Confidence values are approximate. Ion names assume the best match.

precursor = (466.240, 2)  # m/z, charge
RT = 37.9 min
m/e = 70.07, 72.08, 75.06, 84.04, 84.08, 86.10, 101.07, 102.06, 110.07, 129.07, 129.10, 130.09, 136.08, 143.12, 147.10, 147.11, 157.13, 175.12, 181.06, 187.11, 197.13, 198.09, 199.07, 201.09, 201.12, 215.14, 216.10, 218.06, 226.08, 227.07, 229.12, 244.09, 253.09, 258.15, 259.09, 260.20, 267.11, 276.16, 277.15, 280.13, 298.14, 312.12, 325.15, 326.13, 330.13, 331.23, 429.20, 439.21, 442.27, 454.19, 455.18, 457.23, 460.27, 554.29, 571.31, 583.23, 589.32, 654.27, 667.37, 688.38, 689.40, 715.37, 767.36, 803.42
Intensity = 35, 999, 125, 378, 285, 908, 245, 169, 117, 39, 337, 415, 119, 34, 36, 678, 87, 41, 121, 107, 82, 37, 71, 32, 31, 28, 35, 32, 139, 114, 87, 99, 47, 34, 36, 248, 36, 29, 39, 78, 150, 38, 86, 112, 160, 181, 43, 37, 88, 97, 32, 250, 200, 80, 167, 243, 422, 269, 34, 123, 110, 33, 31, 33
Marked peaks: 147.11 y1, 260.20 y2, 331.23 y3, 460.27 y4, 589.32 y5, 688.38 y6, 803.42 y7, 244.09 b2, 129.10 y1-H2O, 130.09 y1-NH3, 442.27 y4-H2O, 571.31 y5-H2O, 226.08 b2-H2O, 227.07 b2-NH3, 325.15 b3-H2O, 326.13 b3-NH3, 454.19 b4-H2O, 455.18 b4-NH3, 583.23 b5-H2O, 654.27 b6-H2O, 767.36 b7-H2O, 101.07 a1, 216.10 a2, 457.23 p-H2O++, 201.09 int EA, 201.12 int VE-CO, 229.12 int VE, 259.09 int EE, 312.12 int EEA-H2O, 330.13 int EEA, 429.20 int VEEA, 72.08 imm(V), 84.04 imm(E-H2O), 84.08 imm(K-NH3), 86.10 imm(L/I), 102.06 imm(E)
Best hit: QDVEEAIK - very strong
Monoisotopic mass: 930.4658 Da
Cleavages seen: 7 of 7
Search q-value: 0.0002
From protein: TOM70 (MEDL_47687, A0A8S3U2T2)
Position in protein: 326-333
Protein's organism: Mytilus edulis
Measured neutral mass: 930.465 Da

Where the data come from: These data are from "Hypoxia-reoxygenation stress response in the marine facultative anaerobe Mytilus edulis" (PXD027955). Sample from Mytilus edulis. Conditions of this sample: material: digestive gland mitochondria; extract: phosphoprotein enrichment; treatment: hypoxia-reoxygenation (10 min anoxia, 15 min reoxygenation). Enzyme: trypsin. Acquired on Q Exactive.